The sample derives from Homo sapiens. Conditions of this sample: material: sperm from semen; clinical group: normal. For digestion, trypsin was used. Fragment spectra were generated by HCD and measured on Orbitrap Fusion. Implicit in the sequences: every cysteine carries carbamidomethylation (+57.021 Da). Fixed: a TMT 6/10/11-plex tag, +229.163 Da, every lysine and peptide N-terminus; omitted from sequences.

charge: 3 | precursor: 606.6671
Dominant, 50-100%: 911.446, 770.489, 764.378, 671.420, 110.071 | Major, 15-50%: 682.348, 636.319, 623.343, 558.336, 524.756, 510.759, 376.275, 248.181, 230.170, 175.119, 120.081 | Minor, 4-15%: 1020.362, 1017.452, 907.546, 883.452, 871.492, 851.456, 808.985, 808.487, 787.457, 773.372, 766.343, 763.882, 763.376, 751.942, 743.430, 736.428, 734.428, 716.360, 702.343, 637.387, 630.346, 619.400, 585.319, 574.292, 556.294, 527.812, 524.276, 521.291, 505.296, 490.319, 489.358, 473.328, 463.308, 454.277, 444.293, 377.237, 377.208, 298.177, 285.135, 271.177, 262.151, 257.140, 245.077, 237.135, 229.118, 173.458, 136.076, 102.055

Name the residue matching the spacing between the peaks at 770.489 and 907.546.
A residue mass of 137.059, that of histidine (H), matches the observed gap of 137.057.

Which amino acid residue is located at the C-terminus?
R, arginine.

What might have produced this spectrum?
FQSGDFHVINGVLR
Reliability: 99%

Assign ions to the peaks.
764.38 b5
671.42 y6
110.07 immonium H
911.45 b6
770.49 y7
524.76 b7 2+
558.34 y5
120.08 immonium F
230.17 intact tag
175.12 y1
454.28 y8 2+
285.14 int FH
574.29 b8 2+
907.55 y8
883.45 a6
444.29 y4
377.24 b1
505.30 b2
527.81 y9 2+
585.32 y10 2+
257.14 int FH-CO
237.14 int HV
716.36 b11 2+
271.18 y2-NH3

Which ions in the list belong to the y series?
y1, y4, y5, y6, y7, y8, y9 and y10.

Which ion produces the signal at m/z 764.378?
Peak m/z 764.378 -> b5: the first 5 residues (FQSGD), charge 1+.

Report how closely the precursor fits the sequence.
+0.4 ppm, based on a calculated m/z of 606.6668.